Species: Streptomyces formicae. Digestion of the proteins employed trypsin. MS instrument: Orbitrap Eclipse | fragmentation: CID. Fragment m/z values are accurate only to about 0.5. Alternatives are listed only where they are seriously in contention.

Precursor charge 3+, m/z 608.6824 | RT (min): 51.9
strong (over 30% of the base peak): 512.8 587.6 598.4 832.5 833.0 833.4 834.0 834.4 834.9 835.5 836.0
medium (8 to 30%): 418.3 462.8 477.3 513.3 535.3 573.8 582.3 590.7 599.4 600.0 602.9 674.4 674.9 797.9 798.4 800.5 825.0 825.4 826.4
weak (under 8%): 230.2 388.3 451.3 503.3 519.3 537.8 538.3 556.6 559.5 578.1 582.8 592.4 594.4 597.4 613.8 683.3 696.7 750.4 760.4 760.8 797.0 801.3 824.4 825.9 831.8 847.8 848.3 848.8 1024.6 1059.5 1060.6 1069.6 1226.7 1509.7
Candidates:
  (tmtpro)-GDK(tmtpro)DSDFK(tmtpro) (good)
Chemical formula: C62[13C]21H133N13[15N]6O25
Monoisotopic mass: 1823.0247 Da
Mass error: +0.4 ppm
Bond coverage: 5 of 7
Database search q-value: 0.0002
Source protein: Viral protein TPX (KY5_3329c, A0A291QA24)
Residues: 663-670
Taxon: Streptomyces formicae
Measured neutral mass: 1823.025 Da
What each peak is: 451.3 y1 | 477.3 b2 | 512.8 b4^2+ | 556.6 b5^2+ | 598.4 y2 | 599.4 y2 13C | 602.9 precursor-H2O^3+ | 613.8 b6^2+ | 674.4 y6^2+ | 800.5 y4 | 801.3 y4 13C | 1024.6 b4 | 1226.7 b6